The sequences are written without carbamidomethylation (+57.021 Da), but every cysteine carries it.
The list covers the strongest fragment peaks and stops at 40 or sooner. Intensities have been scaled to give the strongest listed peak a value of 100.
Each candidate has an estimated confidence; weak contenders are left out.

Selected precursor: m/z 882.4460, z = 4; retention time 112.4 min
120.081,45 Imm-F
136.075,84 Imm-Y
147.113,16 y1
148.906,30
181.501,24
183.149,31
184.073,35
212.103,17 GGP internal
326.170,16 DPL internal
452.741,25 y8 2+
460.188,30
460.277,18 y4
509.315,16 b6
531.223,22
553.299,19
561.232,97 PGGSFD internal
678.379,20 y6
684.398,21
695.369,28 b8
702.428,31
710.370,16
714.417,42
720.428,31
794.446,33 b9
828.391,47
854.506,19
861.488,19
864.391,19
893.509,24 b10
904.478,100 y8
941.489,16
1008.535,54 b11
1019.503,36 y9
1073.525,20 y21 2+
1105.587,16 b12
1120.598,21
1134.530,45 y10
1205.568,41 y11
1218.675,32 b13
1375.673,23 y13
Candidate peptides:
1. IAGGPLGEVVDPLYPGGSFDPLGLADDPEAFAELK	0.90
Elemental formula: C162H244N36O52
Precursor mass error: -0.2 ppm
Matched intensity: 63%
Backbone bonds with an ion: 16 of 34
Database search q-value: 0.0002
Measured neutral mass: 3525.755 Da
Order not fixed by the main ion series: I1-L6, G7-E8, P15-L22, G23-L24, P28-E29, A30-F31, A32-L34

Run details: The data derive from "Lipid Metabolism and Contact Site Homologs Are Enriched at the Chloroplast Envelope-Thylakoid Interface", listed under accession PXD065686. The origin of the sample is Lathyrus oleraceus. The sample: material: chloroplast membrane fraction; extract: sucrose gradient membrane fraction, in-gel tryptic digest. Protease: trypsin. Data acquired on Orbitrap Eclipse.